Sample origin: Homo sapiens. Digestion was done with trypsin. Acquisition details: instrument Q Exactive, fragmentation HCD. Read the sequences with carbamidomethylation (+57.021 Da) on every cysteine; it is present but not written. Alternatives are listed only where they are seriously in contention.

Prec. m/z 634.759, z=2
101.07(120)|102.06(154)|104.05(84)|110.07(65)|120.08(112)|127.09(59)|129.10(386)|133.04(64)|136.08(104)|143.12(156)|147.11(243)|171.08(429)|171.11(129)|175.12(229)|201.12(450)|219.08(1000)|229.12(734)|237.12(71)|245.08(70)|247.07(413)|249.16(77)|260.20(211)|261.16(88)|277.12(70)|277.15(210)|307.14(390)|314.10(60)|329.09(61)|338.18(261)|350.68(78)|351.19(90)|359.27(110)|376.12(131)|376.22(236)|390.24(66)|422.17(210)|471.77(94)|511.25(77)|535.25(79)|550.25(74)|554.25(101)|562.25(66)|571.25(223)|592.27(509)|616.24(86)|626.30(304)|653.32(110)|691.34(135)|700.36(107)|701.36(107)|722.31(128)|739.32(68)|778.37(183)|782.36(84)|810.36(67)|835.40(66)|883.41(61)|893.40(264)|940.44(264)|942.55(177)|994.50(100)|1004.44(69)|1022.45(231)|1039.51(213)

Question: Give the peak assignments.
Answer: imm E at 102.06 | imm M at 104.05 | y1-H2O at 129.10 | imm C(cam) at 133.04 | y1 at 147.11 | a2 at 219.08 | b2 at 247.07 | y2 at 307.14 | b3 at 376.12 | y3 at 422.17 | y4 at 535.25 | y5 at 592.27 | y6 at 691.34 | y7 at 778.37 | y8 at 893.40 | y9-H2O at 1004.44 | y9 at 1022.45

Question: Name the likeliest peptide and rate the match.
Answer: DMEDSVGLDCK (almost certain)

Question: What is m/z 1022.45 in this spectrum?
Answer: The ion observed at m/z 1022.45 is y9. It represents the last 9 residues (EDSVGLDCK), charge 1+.